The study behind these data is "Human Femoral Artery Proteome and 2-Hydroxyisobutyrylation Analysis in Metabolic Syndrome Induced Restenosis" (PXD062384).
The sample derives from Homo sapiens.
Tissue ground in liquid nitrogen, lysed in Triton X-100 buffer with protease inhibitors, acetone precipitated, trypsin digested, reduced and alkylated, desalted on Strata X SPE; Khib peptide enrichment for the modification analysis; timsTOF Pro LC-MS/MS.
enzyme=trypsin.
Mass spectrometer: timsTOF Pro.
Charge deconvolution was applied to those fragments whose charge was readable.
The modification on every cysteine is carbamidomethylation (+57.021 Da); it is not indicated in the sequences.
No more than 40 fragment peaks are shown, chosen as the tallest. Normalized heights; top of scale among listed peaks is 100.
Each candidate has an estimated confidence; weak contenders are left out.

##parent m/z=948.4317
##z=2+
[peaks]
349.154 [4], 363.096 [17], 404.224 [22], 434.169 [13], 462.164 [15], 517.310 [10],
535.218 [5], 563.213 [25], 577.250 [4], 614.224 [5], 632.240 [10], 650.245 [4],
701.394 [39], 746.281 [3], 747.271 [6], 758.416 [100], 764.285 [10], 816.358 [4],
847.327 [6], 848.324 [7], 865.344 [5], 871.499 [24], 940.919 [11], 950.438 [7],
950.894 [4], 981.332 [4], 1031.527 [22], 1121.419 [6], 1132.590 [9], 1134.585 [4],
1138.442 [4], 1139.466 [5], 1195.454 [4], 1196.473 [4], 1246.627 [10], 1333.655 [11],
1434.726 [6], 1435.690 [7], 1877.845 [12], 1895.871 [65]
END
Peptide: SCDVTSNTCLGPSIQTR
Certainty: very high, 99%
Theoretical neutral mass: 1894.8513 Da
Precursor mass error: -1.3 ppm
Share of listed intensity explained: 71%
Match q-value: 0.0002
Source protein: Thrombospondin-2 (THBS2, P35442)
Taxon: Homo sapiens
Measured neutral mass: 1894.849 Da
Fragment ions: y3 404.224, y4 517.310, y6 701.394, y7 758.416, y8 871.499, y9 1031.527, y10 1132.590, y11 1246.627, y12 1333.655, b3 363.096, b4 462.164, b5 563.213, b6 650.245, b7 764.285, b8 865.344, b10 1138.442, b11 1195.454, b6-H2O 632.240, b7-H2O 746.281, b7-NH3 747.271, b8-H2O 847.327, b10-NH3 1121.419, a4 434.169, a5 535.218